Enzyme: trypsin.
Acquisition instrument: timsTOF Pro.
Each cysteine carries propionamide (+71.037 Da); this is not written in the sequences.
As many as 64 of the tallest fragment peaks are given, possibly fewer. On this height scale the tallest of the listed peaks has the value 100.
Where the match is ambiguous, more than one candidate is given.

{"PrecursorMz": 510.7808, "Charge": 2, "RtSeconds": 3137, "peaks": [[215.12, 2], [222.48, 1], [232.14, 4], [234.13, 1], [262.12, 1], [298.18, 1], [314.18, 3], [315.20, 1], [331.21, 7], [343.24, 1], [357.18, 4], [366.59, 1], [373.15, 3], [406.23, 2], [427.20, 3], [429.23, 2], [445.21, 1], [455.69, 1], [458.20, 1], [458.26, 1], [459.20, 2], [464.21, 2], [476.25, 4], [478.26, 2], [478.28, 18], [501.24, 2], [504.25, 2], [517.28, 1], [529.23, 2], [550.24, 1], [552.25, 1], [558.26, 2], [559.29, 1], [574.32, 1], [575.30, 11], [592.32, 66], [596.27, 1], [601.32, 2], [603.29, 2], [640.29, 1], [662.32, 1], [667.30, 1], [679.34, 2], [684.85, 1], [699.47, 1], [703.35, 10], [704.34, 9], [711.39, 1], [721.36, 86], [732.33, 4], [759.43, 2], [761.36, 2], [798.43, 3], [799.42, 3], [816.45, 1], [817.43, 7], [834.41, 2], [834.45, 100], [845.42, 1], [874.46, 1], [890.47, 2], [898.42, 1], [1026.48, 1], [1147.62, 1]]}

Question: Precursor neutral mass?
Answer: 1019.547 Da [(m/z − 1.00728) × 2].

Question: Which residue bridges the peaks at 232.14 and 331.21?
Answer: The observed gap, 99.07, agrees with the residue mass of valine (V), 99.07.

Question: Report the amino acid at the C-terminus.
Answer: The residue is arginine (R).

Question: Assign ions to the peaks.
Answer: y2+ +GR at 232.14, y3+ +V at 331.21, y4+ +F at 478.28, y5+ +N at 592.32, y6+ +E at 721.36, y7+ +L at 834.45, b4+ at 429.23, y2-NH3+ at 215.12, y3-NH3+ at 314.18, y5-NH3+ at 575.30, y6-H2O+ at 703.35, y6-NH3+ at 704.34, y7-H2O+ at 816.45, y7-NH3+ at 817.43, y8-H2O++ at 458.26, int(NF-CO) at 234.13, int(NF) at 262.12, int(LEN) at 357.18

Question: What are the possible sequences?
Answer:
1. SVLENFVGR 99%

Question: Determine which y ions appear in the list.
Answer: y2, y3, y4, y5, y6 and y7.